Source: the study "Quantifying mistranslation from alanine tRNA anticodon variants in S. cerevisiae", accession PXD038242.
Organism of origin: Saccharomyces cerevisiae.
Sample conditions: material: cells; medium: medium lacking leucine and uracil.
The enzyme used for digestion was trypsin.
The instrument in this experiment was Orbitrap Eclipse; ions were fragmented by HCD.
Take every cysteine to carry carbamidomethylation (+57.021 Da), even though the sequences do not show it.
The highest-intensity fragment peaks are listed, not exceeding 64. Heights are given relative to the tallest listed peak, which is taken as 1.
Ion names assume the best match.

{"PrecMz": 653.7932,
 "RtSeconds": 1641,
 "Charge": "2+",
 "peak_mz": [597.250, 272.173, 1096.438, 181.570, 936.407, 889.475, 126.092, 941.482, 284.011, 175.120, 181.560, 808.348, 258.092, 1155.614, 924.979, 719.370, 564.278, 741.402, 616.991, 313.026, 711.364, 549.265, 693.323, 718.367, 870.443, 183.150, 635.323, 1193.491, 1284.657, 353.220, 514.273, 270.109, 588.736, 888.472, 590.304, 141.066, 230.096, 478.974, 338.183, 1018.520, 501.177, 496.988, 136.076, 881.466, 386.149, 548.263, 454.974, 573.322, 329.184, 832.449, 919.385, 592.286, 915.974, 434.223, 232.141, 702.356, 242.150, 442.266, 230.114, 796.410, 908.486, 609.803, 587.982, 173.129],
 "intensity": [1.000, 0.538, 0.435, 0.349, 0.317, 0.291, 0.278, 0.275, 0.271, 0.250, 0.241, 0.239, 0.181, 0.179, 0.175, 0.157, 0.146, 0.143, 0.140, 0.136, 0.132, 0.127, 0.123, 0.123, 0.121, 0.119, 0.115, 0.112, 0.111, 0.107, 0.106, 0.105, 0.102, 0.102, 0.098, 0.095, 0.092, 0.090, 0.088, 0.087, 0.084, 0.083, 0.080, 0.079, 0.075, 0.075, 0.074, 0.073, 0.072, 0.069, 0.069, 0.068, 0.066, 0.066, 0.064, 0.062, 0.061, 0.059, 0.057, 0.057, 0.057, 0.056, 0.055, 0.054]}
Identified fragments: y1 +R 175.120, y2 +P 272.173, y4 +YE 564.278, y5 +E 693.323, y6 +D 808.348, y7 +Q 936.407, y8 +C 1096.438, y9 +P 1193.491, y9++ 597.250, y7-NH3 919.385, y9-NH3++ 588.736, a2 183.150, PCQ internal 386.149, PCQD internal 501.177, imm. Y 136.076
Peptide matches: {"LPCQDEYEPR": "99%"}
Modified residues: only the fixed ones | Molecular formula: C55H83N15O20S | Mass error: +4.5 ppm | Matched intensity: 39% | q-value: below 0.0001 | Source protein: E3 ubiquitin-protein ligase linker protein MMS1 (MMS1, Q06211) | Organism: Saccharomyces cerevisiae | Measured neutral mass: 1305.572 Da | Order not shown by the fragments: Y7-E8